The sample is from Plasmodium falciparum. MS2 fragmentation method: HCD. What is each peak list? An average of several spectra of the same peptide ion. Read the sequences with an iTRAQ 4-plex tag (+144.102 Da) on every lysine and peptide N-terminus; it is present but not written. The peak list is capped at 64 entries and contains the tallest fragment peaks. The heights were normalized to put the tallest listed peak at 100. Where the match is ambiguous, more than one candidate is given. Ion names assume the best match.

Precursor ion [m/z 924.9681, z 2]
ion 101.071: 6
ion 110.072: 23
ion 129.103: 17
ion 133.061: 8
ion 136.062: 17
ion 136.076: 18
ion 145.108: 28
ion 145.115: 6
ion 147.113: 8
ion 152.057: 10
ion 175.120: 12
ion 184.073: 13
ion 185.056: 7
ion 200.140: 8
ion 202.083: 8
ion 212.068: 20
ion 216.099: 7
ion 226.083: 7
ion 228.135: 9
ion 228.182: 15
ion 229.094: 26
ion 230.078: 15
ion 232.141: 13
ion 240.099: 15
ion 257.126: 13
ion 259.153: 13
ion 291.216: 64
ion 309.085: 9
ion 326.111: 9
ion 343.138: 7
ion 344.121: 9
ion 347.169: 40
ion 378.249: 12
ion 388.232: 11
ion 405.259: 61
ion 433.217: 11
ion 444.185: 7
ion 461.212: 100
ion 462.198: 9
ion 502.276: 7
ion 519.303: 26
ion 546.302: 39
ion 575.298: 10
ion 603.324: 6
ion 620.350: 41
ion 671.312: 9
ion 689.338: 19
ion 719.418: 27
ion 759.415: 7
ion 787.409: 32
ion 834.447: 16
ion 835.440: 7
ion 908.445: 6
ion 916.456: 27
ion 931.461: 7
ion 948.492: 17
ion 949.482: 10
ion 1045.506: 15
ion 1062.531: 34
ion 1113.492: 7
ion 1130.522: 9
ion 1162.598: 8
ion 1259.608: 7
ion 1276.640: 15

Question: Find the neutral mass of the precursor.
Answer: The calculation (m/z − 1.00728) × 2 returns 1847.922 Da.

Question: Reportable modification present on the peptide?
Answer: No, there is none to report.

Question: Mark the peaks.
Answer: 291.216 is y1, 405.259 is y2, 519.303 is y3, 620.350 is y4, 719.418 is y5, 834.447 is y6, 948.492 is y7, 1062.531 is y8, 232.141 is b1, 347.169 is b2, 461.212 is b3, 787.409 is b6, 1130.522 is b9, 388.232 is y2-NH3, 502.276 is y3-NH3, 603.324 is y4-NH3, 931.461 is y7-NH3, 1045.506 is y8-NH3, 444.185 is b3-NH3, 671.312 is b5-NH3, 1113.492 is b9-NH3, 433.217 is a3, 759.415 is a6, 916.456 is prec-NH3 2+, 200.140 is internal NI-CO, 202.083 is internal DN-CO, 216.099 is internal TN, 228.135 is internal NI, 229.094 is internal NN, 230.078 is internal DN, 344.121 is internal NND, 145.108 is tag ion, 835.440 is y6 iso1, 949.482 is y7 iso1

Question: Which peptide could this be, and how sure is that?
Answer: SDNINVNNDVTNNK (0.99)

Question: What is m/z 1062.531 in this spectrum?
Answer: The peak at m/z 1062.531 is y8: the last 8 residues (NNDVTNNK), charge 1+.

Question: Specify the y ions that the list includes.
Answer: y1, y2, y3, y4, y5, y6, y7 and y8.

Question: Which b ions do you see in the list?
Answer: b1, b2, b3, b6 and b9.